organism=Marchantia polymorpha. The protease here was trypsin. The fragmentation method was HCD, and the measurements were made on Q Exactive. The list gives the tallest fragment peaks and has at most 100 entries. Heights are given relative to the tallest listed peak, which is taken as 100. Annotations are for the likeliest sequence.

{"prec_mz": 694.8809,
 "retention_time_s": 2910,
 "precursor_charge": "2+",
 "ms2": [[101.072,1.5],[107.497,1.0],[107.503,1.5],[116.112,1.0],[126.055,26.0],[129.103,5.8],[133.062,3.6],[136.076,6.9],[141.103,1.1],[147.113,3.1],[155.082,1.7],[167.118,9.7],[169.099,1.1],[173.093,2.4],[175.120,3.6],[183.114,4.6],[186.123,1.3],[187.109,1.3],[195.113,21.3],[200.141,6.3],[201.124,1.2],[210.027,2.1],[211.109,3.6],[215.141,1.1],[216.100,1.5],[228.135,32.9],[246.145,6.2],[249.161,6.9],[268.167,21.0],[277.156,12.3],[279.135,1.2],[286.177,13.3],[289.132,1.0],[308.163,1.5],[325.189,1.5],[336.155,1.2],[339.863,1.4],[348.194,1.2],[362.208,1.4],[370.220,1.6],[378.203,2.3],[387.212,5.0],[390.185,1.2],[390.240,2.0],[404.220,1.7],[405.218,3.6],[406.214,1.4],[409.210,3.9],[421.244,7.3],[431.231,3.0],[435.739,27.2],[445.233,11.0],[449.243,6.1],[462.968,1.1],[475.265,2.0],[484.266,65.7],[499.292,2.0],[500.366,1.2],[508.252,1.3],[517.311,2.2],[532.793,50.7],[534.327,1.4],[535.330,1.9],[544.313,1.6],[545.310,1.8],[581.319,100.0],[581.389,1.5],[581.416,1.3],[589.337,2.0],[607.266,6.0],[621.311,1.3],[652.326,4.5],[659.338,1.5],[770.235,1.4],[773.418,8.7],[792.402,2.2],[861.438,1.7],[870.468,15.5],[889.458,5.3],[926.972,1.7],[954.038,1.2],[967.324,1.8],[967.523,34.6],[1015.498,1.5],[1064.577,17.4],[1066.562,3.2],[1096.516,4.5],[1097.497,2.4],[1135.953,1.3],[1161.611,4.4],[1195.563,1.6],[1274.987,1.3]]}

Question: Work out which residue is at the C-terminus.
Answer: Lysine, written K.

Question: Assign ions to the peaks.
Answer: 129.103 [y1-H2O]; 147.113 [y1]; 167.118 [internal PP-CO]; 195.113 [internal PP]; 200.141 [a2]; 211.109 [b2-NH3]; 216.100 [internal GGT]; 228.135 [b2]; 308.163 [b3-NH3]; 325.189 [b3]; 362.208 [y4]; 387.212 [y9^2]; 405.218 [b4-NH3]; 435.739 [y10^2]; 475.265 [y11-H2O^2]; 484.266 [y11^2]; 532.793 [y12^2]; 581.319 [y13^2]; 589.337 [y7]; 659.338 [y8-NH3]; 773.418 [y9]; 870.468 [y10]; 967.523 [y11]; 1064.577 [y12]; 1066.562 [b12-H2O]

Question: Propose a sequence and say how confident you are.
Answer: {"LNPPPPPSGGLGGTK": "99%"}